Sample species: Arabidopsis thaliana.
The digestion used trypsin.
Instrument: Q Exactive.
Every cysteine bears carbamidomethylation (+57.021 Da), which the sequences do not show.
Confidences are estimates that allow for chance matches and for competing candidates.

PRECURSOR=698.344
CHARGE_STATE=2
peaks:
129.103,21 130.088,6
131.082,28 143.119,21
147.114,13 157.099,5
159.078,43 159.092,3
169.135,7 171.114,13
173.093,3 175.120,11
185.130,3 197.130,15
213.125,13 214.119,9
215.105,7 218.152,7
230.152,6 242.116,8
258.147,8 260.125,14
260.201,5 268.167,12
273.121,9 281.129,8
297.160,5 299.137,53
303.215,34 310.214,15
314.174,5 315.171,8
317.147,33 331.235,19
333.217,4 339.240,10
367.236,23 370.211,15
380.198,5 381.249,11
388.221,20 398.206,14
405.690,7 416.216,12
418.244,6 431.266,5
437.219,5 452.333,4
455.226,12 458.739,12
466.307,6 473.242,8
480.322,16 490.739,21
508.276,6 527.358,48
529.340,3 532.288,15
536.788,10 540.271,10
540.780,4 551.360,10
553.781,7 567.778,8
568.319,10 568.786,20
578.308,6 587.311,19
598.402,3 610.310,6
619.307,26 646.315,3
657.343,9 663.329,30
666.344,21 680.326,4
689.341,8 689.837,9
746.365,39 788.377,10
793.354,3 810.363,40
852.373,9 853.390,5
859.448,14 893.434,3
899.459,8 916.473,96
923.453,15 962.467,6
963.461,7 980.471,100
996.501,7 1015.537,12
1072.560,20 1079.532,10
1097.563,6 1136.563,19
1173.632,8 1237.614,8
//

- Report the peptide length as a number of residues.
  The peptide has 13 residues.

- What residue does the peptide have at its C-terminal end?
  K, that is, lysine.

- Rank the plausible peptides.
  {"SATGVGIM[Oxidation]MNDRK": 0.95}

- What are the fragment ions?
  147.114 = y1, 303.215 = y2, 418.244 = y3, 532.288 = y4, 663.329 = y5, 810.363 = y6, 405.690 = y6++, 923.453 = y7, 980.471 = y8, 490.739 = y8++, 1079.532 = y9, 540.271 = y9++, 1136.563 = y10, 568.786 = y10++, 1237.614 = y11, 619.307 = y11++, 159.078 = b2, 260.125 = b3, 317.147 = b4, 416.216 = b5, 473.242 = b6, 129.103 = y1-H2O, 130.088 = y1-NH3, 746.365 = y6-CH4SO, 859.448 = y7-CH4SO, 916.473 = y8-CH4SO, 962.467 = y8-H2O, 458.739 = y8-CH4SO++, 1015.537 = y9-CH4SO, 508.276 = y9-CH4SO++, 1072.560 = y10-CH4SO, 536.788 = y10-CH4SO++, 587.311 = y11-CH4SO++, 610.310 = y11-H2O++, 646.315 = y12-NH3++, 242.116 = b3-H2O, 299.137 = b4-H2O, 398.206 = b5-H2O, 455.226 = b6-H2O, 568.319 = b7-H2O, 131.082 = a2, 388.221 = a5, 666.344 = precursor-CH4SO++, 689.341 = precursor-H2O++, 689.837 = precursor-NH3++, 143.119 = int GI-CO, 157.099 = int GV, 171.114 = int GI, 173.093 = int AT, 214.119 = int GVG, 258.147 = int TGV, 315.171 = int TGVG

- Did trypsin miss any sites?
  It contains 1, located after R12.

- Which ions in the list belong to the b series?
  b2, b3, b4, b5 and b6.